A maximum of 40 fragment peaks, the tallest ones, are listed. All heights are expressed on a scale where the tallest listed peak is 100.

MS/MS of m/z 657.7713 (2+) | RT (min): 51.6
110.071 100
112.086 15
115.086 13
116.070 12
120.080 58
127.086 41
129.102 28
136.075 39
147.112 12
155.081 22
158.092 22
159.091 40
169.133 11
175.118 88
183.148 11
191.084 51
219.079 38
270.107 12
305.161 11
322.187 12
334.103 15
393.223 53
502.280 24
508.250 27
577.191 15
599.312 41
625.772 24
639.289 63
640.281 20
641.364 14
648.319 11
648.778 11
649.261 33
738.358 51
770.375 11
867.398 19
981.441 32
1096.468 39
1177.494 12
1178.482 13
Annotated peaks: 175.118 y1, 322.187 y2, 393.223 y3, 508.250 y4, 639.289 y5, 738.358 y6, 867.398 y7, 981.441 y8, 1096.468 y9, 219.079 b2, 334.103 b3, 577.191 b5, 158.092 y1-NH3, 305.161 y2-NH3, 155.081 b2-CH4SO, 270.107 b3-CH4SO, 191.084 a2, 625.772 precursor-CH4SO^2, 649.261 precursor-NH3^2, 112.086 immonium R-NH3, 120.080 immonium F
Proposed sequence: M[Oxidation]ADNEVMDAFR
Assignment confidence: 99%
Modified residues: oxidation on M1
Chemical formula: C53H83N15O20S2
Precursor mass error: -7.6 ppm
Cleavages seen: 9 of 10
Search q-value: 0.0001
Protein: Transcriptional adapter 3 (TADA3, O75528)
Location: 386-396
Order not shown by the fragments: M1-A2

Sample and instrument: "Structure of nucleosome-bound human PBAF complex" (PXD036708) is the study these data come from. The specimen is from Homo sapiens. PBAF (expressed in Expi293F cells) mixed 1:1 with acetylated nucleosome plus ADP-BeF3, cross-linked with DSS, acetone precipitated, reduced, alkylated, trypsin digested, C18 desalted; EASY-nLC, Q Exactive DDA, pLink2 analysis. Experimental condition: strain: Expi293F; material: purified recombinant PBAF complex bound to acetylated nucleosome; treatment: DSS cross-linking with ADP-BeF3. Enzyme: trypsin. The peptide ions were fragmented by HCD; the mass spectrometer was Q Exactive.